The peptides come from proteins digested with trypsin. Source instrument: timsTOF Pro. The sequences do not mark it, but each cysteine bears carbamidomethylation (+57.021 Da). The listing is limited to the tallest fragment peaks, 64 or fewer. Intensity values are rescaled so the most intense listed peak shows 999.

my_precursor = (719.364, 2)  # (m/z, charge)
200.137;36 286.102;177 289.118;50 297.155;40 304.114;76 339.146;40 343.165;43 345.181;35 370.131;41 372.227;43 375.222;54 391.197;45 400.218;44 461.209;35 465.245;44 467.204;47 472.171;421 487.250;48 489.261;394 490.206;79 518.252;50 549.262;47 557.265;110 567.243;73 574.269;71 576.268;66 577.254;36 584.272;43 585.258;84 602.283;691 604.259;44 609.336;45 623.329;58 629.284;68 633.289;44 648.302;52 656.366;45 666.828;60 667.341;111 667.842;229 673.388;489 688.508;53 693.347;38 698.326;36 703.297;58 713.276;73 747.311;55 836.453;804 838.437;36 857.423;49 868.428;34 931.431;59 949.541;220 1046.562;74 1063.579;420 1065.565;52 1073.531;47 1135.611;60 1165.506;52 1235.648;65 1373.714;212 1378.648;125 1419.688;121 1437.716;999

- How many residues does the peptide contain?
  It has 13 residues.

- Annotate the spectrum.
  1437.716 = precursor+, 836.453 = y7+, 602.283 = b6+, 673.388 = y6+, 472.171 = b5-NH3+, 1063.579 = y9+, 489.261 = y4+, 949.541 = y8+, 286.102 = b3-H2O+, 667.341 = y12-NH3++, 585.258 = b6-NH3+, 304.114 = b3+, 1046.562 = y9-NH3+, 1235.648 = y11+, 375.222 = y3+, 391.197 = int NLY, 609.336 = y11-H2O++, 656.366 = y6-NH3+, 400.218 = int TANL, 584.272 = b6-H2O+

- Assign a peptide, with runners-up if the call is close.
    SDTANLYAINDLK	confident

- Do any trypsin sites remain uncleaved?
  Missed sites: 0.

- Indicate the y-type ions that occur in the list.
  y3, y4, y6, y7, y8, y9 and y11.